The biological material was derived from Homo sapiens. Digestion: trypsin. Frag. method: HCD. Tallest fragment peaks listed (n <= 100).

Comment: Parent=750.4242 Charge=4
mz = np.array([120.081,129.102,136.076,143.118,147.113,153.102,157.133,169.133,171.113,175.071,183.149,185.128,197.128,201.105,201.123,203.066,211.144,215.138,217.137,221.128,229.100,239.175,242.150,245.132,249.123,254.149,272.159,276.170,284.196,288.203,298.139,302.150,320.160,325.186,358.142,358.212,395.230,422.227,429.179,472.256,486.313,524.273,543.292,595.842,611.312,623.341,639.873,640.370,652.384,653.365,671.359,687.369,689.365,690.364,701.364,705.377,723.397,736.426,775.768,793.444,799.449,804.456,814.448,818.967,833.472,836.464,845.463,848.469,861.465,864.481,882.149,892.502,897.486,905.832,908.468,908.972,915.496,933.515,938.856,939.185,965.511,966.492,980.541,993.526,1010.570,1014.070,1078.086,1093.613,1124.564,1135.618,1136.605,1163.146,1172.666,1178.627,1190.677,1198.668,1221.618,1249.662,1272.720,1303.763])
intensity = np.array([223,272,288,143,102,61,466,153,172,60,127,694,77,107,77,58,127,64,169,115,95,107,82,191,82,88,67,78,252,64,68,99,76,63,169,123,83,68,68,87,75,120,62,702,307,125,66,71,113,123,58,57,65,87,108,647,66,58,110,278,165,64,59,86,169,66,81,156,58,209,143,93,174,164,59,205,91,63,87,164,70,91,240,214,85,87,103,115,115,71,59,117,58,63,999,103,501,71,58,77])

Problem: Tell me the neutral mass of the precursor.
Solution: Neutral mass: 2997.668 Da; formula: (m/z − 1.00728) × 4.

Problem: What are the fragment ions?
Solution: 147.113: y1, 422.227: y4, 705.377: y7, 833.472: y8, 980.541: y9, 1190.677: y11, 595.842: y11++, 1303.763: y12, 652.384: y12++, 818.967: y15++, 892.502: y16++, 1078.086: y19++, 1163.146: y21++, 775.768: y21+++, 1198.668: y22++, 799.449: y22+++, 882.149: y24+++, 905.832: y25+++, 938.856: y26+++, 185.128: b2, 284.196: b3, 129.102: y1-H2O, 687.369: y7-H2O, 1172.666: y11-H2O, 157.133: a2, 143.118: internal AV-CO, 171.113: internal AV, 183.149: internal LP-CO, 211.144: internal LP, 221.128: internal TF-CO, 242.150: internal AVA, 249.123: internal TF, 254.149: internal VAT-H2O, 272.159: internal VAT, 276.170: internal KF, 302.150: internal ATF-H2O, 320.160: internal ATF, 358.212: internal PLF, 120.081: immonium F, 136.076: immonium Y, 939.185: y26+++ isotope

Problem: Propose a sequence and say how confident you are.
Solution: LAVATFAGIENKFGLYLPLFKPSVSTSK - very strong

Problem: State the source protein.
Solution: Electrogenic aspartate/glutamate antiporter SLC25A13, mitochondrial (SLC25A13, Q9UJS0), residues 642 to 669.

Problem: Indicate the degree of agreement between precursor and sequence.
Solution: A theoretical m/z of 750.4218 puts the error at +3.3 ppm.

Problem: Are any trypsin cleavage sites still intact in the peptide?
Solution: 1, C-terminal to K12.